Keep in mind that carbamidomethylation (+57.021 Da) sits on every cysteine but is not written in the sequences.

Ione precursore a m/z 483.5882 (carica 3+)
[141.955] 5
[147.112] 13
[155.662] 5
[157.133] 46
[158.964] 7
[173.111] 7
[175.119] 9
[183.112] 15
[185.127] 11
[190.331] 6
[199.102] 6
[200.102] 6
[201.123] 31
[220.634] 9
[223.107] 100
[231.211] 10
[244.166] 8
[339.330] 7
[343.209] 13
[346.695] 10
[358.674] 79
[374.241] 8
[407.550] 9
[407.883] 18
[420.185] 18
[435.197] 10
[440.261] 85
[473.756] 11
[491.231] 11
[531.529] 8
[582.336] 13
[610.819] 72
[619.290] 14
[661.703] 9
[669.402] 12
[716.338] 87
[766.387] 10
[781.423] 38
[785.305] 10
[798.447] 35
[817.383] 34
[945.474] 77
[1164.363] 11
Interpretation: LDPTSHETKPPAR
Est. probability: 99%
Mods: none | Molecular formula: C62H101N19O21 | Monoisotopic mass: 1447.7419 Da | Error: +0.6 ppm | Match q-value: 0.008 | Protein: DNA topoisomerase 1 (topA, A0A1Z3NAT3) | Residues: 482-494 | Neutral mass: 1447.743 Da | Residues the ladder does not order: L1-D2, P3-H6, T8-K9, P11-A12
Annotated peaks: {"440.261": "y4", "610.819": "y11++", "781.423": "y7-NH3", "798.447": "y7", "201.123": "a2", "343.209": "y3", "669.402": "y6", "175.119": "y1", "407.550": "y11+++", "220.634": "y4++"}

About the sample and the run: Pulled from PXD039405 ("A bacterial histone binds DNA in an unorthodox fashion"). Conditions of this sample: organism: Bdellovibrio bacteriovorus; material: cells; extract: whole cell extract; method: Q Exactive, HCD, 120 min gradient. The protease used was trypsin. Spectra were acquired by HCD fragmentation.